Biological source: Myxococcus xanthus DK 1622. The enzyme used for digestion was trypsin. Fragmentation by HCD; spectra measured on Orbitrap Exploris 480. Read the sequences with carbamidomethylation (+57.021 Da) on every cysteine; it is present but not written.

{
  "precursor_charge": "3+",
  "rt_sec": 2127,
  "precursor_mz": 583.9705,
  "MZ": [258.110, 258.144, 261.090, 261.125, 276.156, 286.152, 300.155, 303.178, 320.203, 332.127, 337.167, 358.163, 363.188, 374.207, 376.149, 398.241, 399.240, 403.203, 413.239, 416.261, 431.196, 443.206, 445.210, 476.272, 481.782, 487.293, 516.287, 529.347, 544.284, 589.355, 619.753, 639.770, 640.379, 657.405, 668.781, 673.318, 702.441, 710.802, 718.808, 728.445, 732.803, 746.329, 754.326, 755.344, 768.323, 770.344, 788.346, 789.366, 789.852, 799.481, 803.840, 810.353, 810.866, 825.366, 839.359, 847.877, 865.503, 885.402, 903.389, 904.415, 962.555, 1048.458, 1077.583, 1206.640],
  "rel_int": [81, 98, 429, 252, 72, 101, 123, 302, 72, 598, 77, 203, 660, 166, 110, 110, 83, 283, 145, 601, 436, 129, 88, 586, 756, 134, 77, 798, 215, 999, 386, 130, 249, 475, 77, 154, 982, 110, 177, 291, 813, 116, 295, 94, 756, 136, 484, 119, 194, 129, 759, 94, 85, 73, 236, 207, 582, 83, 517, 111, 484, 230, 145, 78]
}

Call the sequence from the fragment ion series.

Precursor: m/z 583.9705; charge: 3+; neutral mass: 1748.890 Da.

With water plus a proton (19.018) as the starting point, the y ladder from the C-terminus reads:
y2 276.156: +257.138 = possibly E + K, or R + T
y3 363.188: +87.032 = S
y4 476.272: +113.084 = L/I
y5 589.355: +113.083 = L/I
y6 702.441: +113.086 = L/I
y7 865.503: +163.062 = Y
y8 962.555: +97.052 = P
y9 1077.583: +115.028 = D
Mass difference, last y ion to MH+: 672.31 = residues left unassigned

In the b series, reading runs from the N-terminus and begins at a proton (1.007):
b2 261.090: +260.083 = possibly E + M
b3 332.127: +71.037 = A
b4 431.196: +99.069 = V
b5 544.284: +113.088 = L/I
b6 673.318: +129.034 = E
b7 788.346: +115.028 = D
b8 885.402: +97.056 = P
b9 1048.458: +163.056 = Y

Together the steps give <260.083>AVLEDPYLLLS<257.138>, with each open stretch written as its mass. Mass does not tell L from I, so L stands for either.

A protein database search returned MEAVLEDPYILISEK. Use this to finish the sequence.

260.083 = ME (calculated 260.083)
257.138 = EK (calculated 257.138)
Its calculated mass is 1748.891 Da, and the precursor gives 1748.890.

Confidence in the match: confident
Peak labels:
258.144 → y2-H2O
261.090 → b2
261.125 → internal-PY
276.156 → y2
300.155 → internal-EAV
332.127 → b3
358.163 → internal-LED
363.188 → y3
374.207 → internal-PYI
376.149 → internal-DPY
403.203 → a4
413.239 → internal-EAVL
431.196 → b4
476.272 → y4
481.782 → y8^2+
487.293 → internal-PYIL
516.287 → a5
544.284 → b5
589.355 → y5
673.318 → b6
702.441 → y6
770.344 → b7-H2O
788.346 → b7
865.503 → y7
885.402 → b8
962.555 → y8
1048.458 → b9
1077.583 → y9